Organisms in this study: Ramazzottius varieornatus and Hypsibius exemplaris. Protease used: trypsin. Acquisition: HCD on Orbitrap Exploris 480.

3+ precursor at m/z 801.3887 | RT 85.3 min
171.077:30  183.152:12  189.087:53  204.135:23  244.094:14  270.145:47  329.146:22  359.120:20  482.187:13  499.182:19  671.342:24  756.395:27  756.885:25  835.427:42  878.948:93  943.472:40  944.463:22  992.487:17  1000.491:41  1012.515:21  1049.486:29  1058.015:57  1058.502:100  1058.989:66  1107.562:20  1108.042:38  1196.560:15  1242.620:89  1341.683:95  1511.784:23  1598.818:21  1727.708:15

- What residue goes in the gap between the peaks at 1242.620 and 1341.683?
  Taking the difference yields 99.063, in agreement with valine (V), residue mass 99.068.

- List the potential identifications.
  STVDNESASGIVTEEFRFTQGK - 99%

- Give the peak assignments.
  y11 1341.68, y16++ 878.95, y10 1242.62, y19++ 1058.02, b2 189.09, b3-H2O 270.15, y15++ 835.43, y18++ 1000.49, y17++ 943.47, b2-H2O 171.08, y19-NH3++ 1049.49, y13++ 756.40, y11++ 671.34, y2 204.14, y13 1511.78, internal VDN 329.15, y14 1598.82, y8 1012.52, internal DNE 359.12, internal NE 244.09

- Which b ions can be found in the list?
  b2.